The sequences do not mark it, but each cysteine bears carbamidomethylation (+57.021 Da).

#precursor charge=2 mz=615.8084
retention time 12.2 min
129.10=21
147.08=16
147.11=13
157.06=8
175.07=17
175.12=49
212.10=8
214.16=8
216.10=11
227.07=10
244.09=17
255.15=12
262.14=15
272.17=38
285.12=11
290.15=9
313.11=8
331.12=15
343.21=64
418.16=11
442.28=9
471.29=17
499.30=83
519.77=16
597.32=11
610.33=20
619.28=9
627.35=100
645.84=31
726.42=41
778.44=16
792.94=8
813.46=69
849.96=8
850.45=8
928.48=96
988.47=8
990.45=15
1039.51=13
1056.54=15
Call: SSQDSVQGVAPR
Reliability: firm
Modifications: none
Chemical formula: C49H83N17O20
Share of listed intensity explained: 76%
Cleavages seen: 10 of 11
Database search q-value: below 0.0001
Species: Bos taurus
Neutral mass: 1229.602 Da
Residues whose order the peaks leave open: none
Marked peaks: a2 at 147.08 | b2-H2O at 157.06 | b2 at 175.07 | y1 at 175.12 | int SQ at 216.10 | y2-NH3 at 255.15 | y2 at 272.17 | b3-H2O at 285.12 | int SQD-H2O at 313.11 | int SQD at 331.12 | y3 at 343.21 | b4 at 418.16 | y4 at 442.28 | y5 at 499.30 | y10-H2O^2 at 519.77 | y6-NH3 at 610.33 | y6 at 627.35 | y7 at 726.42 | y8 at 813.46 | y9 at 928.48 | y10-NH3 at 1039.51 | y10 at 1056.54

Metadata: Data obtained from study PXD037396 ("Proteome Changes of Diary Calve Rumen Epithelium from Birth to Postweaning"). This one is from Bos taurus. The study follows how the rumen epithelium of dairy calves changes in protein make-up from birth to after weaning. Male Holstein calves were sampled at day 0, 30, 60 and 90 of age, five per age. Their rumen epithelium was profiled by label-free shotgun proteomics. Sample details: strain: Holstein; material: rumen epithelium. Digestion of the proteins employed trypsin. Instrument = Q Exactive HF; fragmentation = HCD.